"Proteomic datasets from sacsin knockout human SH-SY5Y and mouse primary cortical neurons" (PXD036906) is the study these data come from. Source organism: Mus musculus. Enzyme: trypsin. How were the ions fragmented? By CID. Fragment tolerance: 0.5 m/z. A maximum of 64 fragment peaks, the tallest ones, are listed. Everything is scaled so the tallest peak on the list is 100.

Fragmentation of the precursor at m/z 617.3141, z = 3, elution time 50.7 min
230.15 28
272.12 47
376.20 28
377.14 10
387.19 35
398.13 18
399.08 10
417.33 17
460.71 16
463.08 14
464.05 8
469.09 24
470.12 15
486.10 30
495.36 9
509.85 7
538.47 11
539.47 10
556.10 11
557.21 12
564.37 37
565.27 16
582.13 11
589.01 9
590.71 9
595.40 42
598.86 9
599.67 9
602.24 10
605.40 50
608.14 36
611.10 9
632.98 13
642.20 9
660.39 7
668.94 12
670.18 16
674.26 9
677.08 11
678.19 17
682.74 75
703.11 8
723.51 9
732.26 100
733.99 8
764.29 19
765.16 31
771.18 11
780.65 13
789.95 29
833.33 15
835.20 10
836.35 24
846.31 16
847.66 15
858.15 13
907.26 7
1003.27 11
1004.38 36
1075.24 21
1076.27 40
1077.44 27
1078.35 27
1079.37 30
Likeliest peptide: [+229.1629]-VNM[+15.9949]SGVSSSNGVVDPR [0.99]
Modifications: a TMT 6/10/11-plex tag on the N-terminus and oxidation on M3
Monoisotopic mass: 1848.9203 Da
Backbone bonds with an ion: 5 of 15
Observed mass: 1848.920 Da
Order not shown by the fragments: V1-V6, S7-N10, G11-V12, P15-R16
Fragment assignments:
y2 272.12
y3 387.19
y4 486.10
b8-H2O++ 495.36
y6 642.20
b4-NH3 660.39
b12++ 682.74
b13-H2O++ 723.51
b13++ 732.26
b14++ 789.95
b6 833.33